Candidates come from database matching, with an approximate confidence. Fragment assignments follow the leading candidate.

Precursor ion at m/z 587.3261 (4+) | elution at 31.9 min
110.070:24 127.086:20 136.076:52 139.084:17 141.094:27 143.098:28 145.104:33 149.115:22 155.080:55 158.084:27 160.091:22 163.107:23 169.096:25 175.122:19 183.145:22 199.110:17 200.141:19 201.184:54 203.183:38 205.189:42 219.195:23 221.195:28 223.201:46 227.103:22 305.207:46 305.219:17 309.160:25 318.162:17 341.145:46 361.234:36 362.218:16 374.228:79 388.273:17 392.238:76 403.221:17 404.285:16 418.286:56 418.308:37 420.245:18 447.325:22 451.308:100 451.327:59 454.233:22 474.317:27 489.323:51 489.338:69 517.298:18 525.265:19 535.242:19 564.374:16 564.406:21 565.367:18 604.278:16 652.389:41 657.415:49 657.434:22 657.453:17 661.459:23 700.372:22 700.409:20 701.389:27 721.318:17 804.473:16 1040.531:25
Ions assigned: y1 (451.327), y2 (564.406), y3 (661.459), b1 (392.238), b4 (700.409), b7 (1040.531), imm. Y (136.076)
Likeliest peptide: (itraq8)-SPPNPENIAPGYSGPLK(itraq8) (90%)
Error: -3.7 ppm
Share of listed intensity explained: 14%
Bond coverage: 6 of 16
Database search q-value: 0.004
Protein match: Myozenin 2 (MYOZ2, A0ABI7XLX0)
Residues: 142-158
Taxon: Felis catus
Measured neutral mass: 2345.275 Da
Residues whose order the peaks leave open: P2-N4, P5-N7, I8-G14

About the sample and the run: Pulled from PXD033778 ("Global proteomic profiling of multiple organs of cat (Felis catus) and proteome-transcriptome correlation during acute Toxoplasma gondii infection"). Sample: Felis catus. Sample conditions: time: 7 days post-infection. Cleavage enzyme: trypsin. The mass spectrometer was TripleTOF 5600.